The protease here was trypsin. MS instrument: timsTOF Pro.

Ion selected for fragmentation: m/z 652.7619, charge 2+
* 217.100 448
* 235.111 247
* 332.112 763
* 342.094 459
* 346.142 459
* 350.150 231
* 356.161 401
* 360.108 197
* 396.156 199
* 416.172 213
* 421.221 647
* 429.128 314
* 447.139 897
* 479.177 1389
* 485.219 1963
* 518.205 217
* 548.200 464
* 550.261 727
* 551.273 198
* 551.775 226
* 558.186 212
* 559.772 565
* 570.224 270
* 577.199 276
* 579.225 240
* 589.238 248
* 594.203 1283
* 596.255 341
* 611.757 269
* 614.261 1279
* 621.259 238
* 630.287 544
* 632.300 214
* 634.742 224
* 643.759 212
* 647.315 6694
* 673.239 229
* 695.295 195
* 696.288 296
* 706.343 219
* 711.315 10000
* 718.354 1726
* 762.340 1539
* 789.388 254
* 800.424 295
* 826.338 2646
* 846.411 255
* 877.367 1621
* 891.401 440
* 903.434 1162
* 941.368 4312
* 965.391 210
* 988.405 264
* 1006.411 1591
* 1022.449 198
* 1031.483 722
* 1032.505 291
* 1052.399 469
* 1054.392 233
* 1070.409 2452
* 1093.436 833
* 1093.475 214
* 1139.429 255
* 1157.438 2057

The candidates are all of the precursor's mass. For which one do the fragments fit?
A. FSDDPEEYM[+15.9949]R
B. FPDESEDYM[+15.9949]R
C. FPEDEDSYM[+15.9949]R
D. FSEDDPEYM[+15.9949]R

Option D, FSEDDPEYM[+15.9949]R. Looking at matched b and y ions, we get 6 for A, 3 for B, 3 for C and 12 for D.

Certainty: near certain, 99%
Assigned peaks:
m/z 711.315: y5
m/z 647.315: y5-64
m/z 941.368: y7
m/z 826.338: y6
m/z 1070.409: y8
m/z 1157.438: y9
m/z 485.219: y3
m/z 877.367: y7-64
m/z 1006.411: y8-64
m/z 762.340: y6-64
m/z 479.177: b4
m/z 594.203: b5
m/z 614.261: y4
m/z 447.139: SEDD internal
m/z 332.112: SED internal
m/z 550.261: y4-64
m/z 421.221: y3-64
m/z 1052.399: y8-18
m/z 346.142: b3-18
m/z 217.100: b2-18
m/z 356.161: y5^2
m/z 596.255: y4-18
m/z 570.224: y9-18^2
m/z 1139.429: y9-18
m/z 235.111: b2
m/z 579.225: y9^2
m/z 643.759: precursor-18^2